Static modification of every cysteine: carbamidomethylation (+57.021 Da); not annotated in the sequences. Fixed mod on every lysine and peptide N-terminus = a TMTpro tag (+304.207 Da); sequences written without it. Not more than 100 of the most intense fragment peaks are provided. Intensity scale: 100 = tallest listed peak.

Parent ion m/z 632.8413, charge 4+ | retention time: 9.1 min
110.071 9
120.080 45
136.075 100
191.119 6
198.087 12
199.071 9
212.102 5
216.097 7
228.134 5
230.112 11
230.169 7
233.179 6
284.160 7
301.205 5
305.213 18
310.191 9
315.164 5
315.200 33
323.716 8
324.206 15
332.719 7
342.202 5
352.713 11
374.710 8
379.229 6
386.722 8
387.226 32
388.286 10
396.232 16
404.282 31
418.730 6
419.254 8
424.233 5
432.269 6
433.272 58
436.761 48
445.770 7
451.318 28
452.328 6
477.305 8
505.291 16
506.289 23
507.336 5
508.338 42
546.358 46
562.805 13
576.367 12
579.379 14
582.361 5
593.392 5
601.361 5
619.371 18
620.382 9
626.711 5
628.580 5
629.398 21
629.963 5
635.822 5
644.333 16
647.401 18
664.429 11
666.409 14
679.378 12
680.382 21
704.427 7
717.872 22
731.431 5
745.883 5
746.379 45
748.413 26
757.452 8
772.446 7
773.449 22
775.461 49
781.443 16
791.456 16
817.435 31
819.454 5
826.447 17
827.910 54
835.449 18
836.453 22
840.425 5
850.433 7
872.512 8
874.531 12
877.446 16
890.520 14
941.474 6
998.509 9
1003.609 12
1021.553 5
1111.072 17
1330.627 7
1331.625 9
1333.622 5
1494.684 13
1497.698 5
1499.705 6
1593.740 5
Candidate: QITQVYGFYDECLRK (prob. 99%)
Modifications: only the fixed ones
Precursor error: -1.2 ppm
Share of listed intensity explained: 40%
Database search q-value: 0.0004
Neutral mass: 2527.336 Da
Order not fixed by the main ion series: E11-R14
Peak labels: 120.080 (Imm-F), 136.075 (Imm-Y), 305.213 (tag ion), 433.272 (b1), 451.318 (y1), 505.291 (y5++), 546.358 (b2), 562.805 (y6++), 628.580 (parent-NH3++++), 629.398 (b3-H2O), 635.822 (y7-NH3++), 644.333 (y7++), 647.401 (b3), 717.872 (y8++), 746.379 (y9++), 757.452 (b4-H2O), 775.461 (b4), 827.910 (y10++), 874.531 (b5), 877.446 (y11++), 941.474 (y12++)
Looks chimeric with: ATVQSVLLDSAGK, charge 3, m/z 633.05; its peaks: 508.338 (y2), 576.367 (b3), 579.379 (y3), 666.409 (y4), 704.427 (b4), 791.456 (b5), 890.520 (b6), 1003.609 (b7)

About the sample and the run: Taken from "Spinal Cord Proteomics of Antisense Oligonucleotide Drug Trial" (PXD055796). The sample analysed here came from Homo sapiens. The sample: run type: fraction series; material: spinal cord tissue; extract: high-pH reversed-phase peptide fraction; fraction: 05. Digestion of the proteins employed trypsin. The fragmentation method was HCD, and the measurements were made on Orbitrap Astral.